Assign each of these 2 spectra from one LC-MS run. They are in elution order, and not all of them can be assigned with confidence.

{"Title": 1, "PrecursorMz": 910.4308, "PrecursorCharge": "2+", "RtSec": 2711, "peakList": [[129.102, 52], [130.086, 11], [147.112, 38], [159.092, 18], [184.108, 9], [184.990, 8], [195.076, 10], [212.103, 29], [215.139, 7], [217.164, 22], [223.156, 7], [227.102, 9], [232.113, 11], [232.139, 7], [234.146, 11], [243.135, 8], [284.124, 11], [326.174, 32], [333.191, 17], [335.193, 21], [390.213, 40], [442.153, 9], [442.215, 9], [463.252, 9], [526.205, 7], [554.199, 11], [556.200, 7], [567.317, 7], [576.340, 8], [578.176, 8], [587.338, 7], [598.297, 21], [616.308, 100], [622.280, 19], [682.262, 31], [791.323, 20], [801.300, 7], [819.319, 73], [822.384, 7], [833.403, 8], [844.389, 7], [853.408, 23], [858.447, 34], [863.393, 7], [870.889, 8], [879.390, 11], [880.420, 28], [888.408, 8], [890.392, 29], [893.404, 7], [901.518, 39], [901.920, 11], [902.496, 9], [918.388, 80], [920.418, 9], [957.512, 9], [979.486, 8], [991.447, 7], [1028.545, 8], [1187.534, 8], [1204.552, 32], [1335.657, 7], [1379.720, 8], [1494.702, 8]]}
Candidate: NPNDDLTAVGGKPEGWK with a sodium ion in place of a proton (+21.982 Da) (unlocalised), fairly confident, 90%
Peaks accounted for: 616.308 -> y5; 129.102 -> y1-H2O; 390.213 -> y3; 147.112 -> y1; 858.447 -> y8; 1204.552 -> b12; 212.103 -> b2; 853.408 -> y16++; 598.297 -> y5-H2O; 159.092 -> W immonium; 333.191 -> y2; 130.086 -> y1-NH3; 284.124 -> int(PEG); 901.920 -> precursor-NH3++; 195.076 -> b2-NH3; 957.512 -> y9; 184.108 -> a2; 1187.534 -> b12-NH3; 1494.702 -> y14; 1028.545 -> y10; 578.176 -> b5

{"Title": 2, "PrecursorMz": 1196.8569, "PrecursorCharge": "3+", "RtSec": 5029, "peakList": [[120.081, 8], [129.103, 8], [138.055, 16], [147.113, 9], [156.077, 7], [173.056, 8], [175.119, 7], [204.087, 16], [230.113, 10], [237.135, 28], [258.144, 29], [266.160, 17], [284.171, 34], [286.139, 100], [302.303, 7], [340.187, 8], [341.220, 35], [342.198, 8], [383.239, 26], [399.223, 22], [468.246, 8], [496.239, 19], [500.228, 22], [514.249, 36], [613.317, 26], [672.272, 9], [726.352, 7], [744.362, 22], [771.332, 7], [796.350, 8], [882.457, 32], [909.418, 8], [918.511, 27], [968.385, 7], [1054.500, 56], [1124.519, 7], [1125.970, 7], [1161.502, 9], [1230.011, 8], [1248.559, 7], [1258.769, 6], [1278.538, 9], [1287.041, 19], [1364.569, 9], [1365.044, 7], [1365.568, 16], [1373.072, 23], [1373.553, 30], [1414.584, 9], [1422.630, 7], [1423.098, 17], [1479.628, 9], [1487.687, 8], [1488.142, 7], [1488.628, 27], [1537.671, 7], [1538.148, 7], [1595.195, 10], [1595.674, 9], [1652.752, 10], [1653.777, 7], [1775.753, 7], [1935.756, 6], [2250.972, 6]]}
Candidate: DGLLDVMVGDNHAAMLC[+57.0215]GAC[+57.0215]GNFDGDRNNDVHK via the M+1 peak, leaning, 75%; alternatively DGLLDVMVGDN[+0.9840]HAAMLC[+57.0215]GAC[+57.0215]GNFDGDRNNDVHK, doubtful, 25%
A deamidated peptide is hard to tell from a heavier isotope of the unmodified one.
Peaks accounted for (first sequence): 286.139 -> b3; 1054.500 -> y9; 514.249 -> b5; 284.171 -> y2; 882.457 -> y7; 258.144 -> a3; 237.135 -> int(VH); 1488.628 -> b28++; 613.317 -> b6; 383.239 -> y3; 1373.072 -> y25++; 744.362 -> b7; 399.223 -> b4; 496.239 -> b5-H2O; 1287.041 -> y23++; 266.160 -> y2-H2O; 1423.098 -> b27-NH3++; 1595.195 -> y29++; 1652.752 -> b16; 1278.538 -> y23-NH3++; 147.113 -> y1; 1161.502 -> y21++; 1479.628 -> b28-H2O++; 1364.569 -> y25-NH3++; 120.081 -> F immonium; 1487.687 -> y13; 129.103 -> y1-H2O; 1230.011 -> y22++; 173.056 -> b2; 1488.142 -> y27++; 726.352 -> y6; 1537.671 -> y28++; 1422.630 -> y26++; 968.385 -> y17++; 1248.559 -> b12-H2O; 1125.970 -> y20++; 1775.753 -> y16; 2250.972 -> y20; 1935.756 -> y17

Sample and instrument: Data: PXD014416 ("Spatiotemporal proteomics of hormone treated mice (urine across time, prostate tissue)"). The sample was taken from Mus musculus. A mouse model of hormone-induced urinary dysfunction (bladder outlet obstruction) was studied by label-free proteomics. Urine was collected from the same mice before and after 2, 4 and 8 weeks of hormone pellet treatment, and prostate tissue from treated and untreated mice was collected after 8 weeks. Sample details: material: prostate; treatment: untreated; time: 8 weeks. The peptides result from digestion with trypsin. Fragmentation: HCD; instrument: Q Exactive.